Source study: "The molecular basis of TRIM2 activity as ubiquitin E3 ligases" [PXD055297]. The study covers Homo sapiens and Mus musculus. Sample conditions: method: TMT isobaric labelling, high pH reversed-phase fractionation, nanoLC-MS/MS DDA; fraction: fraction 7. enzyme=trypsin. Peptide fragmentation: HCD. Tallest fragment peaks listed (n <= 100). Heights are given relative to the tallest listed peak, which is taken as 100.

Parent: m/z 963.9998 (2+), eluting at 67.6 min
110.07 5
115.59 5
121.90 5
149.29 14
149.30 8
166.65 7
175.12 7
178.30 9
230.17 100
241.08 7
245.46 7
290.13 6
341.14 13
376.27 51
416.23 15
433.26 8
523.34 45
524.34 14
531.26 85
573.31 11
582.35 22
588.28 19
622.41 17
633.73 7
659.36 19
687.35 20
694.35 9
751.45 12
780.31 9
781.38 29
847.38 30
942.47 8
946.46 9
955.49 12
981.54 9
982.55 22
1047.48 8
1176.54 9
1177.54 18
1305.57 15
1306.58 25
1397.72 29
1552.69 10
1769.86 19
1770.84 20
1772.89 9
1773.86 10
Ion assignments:
- cleaved tag, 230.17
- b3, 531.26
- y1, 376.27
- y2, 523.34
- b6, 847.38
- b5, 687.35
- b4, 588.28
- a5, 659.36
- y3, 622.41
- b2, 416.23
- b10, 1305.57
- precursor-17^2, 955.49
- y4, 751.45
- b7, 946.46
- b9, 1176.54
- y6, 981.54
- b8, 1047.48
Possible peptides:
  [TMT6plex]-GEDGVC[Carbamidomethyl]VTEEVFK[TMT6plex] (almost certain, 99%)
PTMs: a TMT 6/10/11-plex tag on the N-terminus, carbamidomethylation on C6 and a TMT 6/10/11-plex tag on K13
Formula: C78[13C]8H137N17[15N]2O28S
Theoretical neutral mass: 1925.9810 Da
Explained intensity: 56%
Bonds covered: 11 of 12
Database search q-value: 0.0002
Source protein: Paladin (Pald1, P70261)
Location: 246-258
Taxon: Mus musculus
Observed mass: 1925.985 Da